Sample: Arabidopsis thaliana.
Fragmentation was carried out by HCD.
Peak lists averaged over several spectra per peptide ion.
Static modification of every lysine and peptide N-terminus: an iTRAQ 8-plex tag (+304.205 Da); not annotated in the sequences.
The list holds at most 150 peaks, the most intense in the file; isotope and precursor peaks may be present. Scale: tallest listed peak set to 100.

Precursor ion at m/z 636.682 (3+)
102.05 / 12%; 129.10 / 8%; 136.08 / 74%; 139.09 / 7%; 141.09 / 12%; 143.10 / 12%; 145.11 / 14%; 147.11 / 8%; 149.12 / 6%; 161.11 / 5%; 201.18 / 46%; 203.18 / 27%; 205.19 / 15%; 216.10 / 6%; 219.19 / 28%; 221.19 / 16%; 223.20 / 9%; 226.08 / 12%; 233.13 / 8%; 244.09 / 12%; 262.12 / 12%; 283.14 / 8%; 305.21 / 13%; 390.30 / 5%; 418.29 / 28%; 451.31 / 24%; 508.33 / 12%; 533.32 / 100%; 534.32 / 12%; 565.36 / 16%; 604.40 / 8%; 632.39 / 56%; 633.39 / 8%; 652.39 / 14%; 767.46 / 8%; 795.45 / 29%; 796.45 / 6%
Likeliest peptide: IDVYFNEASGGK, probability 0.70; IN(deam)VYFNEASGGK, probability 0.20
More than one sequence is compatible with the scan.
Ion assignments (top candidate): 533.32 b_2, 136.08 Imm-Y, 632.39 b_3, 795.45 b_4, 418.29 b_1, 451.31 y_1, 565.36 y_3, 652.39 y_4, 305.21 cleaved tag, 262.12 FN internal, 226.08 NE-H2O internal, 244.09 NE internal, 534.32 b_2 iso1, 102.05 Imm-E, 508.33 y_2, 633.39 b_3 iso1, 767.46 a_4, 604.40 a_3, 796.45 b_4 iso1, 216.10 ASG internal, 390.30 a_1